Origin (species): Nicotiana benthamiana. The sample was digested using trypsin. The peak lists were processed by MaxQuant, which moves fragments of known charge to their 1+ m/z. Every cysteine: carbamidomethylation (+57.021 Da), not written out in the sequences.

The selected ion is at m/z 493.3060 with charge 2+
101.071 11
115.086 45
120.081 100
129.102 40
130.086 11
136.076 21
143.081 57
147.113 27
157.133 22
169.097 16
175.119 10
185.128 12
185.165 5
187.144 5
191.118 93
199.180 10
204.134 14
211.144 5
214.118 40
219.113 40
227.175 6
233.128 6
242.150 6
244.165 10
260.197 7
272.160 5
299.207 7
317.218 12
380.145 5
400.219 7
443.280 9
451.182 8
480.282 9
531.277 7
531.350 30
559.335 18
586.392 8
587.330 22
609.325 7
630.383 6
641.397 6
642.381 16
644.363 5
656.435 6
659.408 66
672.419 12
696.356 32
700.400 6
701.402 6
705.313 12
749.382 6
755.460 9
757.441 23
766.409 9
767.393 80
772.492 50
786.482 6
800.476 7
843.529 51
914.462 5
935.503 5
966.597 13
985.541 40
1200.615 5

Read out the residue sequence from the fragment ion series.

A precursor at m/z 493.3060 with charge 2+ means a neutral mass of 984.597 Da.

In the y series, reading runs from the C-terminus and begins at water plus a proton (19.018):
y1 147.113: +128.095 = K
y2 260.197: +113.084 = L/I
y? 531.350: +271.153 = an open gap
y? 659.408: +128.058 = Q
y? 772.492: +113.084 = L/I
y? 843.529: +71.037 = A
Beyond the last y ion, up to the whole peptide (MH+): 142.08 = possibly A + A

The b series goes from the N-terminus, and its starting value is a proton (1.007):
b2 143.081: +142.074 = possibly A + A
b3 214.118: +71.037 = A

Partial sequence: {142.074}ALQ{271.153}LK. Mass does not tell L from I, so L stands for either.

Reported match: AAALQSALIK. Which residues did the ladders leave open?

The gap of 142.074 is AA, calculated 142.074.
The gap of 271.153 is SAL, calculated 271.153.
Peptide mass: 984.597 Da (calculated).

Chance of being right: 99%
What each peak is: Q immonium = 101.071, a2 = 115.086, y1-H2O = 129.102, y1-NH3 = 130.086, b2 = 143.081, y1 = 147.113, b3 = 214.118, y2 = 260.197, internal SAL = 272.160, internal ALQS = 400.219, y5 = 531.350, y6-H2O = 641.397, y6-NH3 = 642.381, y6 = 659.408, y7-NH3 = 755.460, y7 = 772.492, y8 = 843.529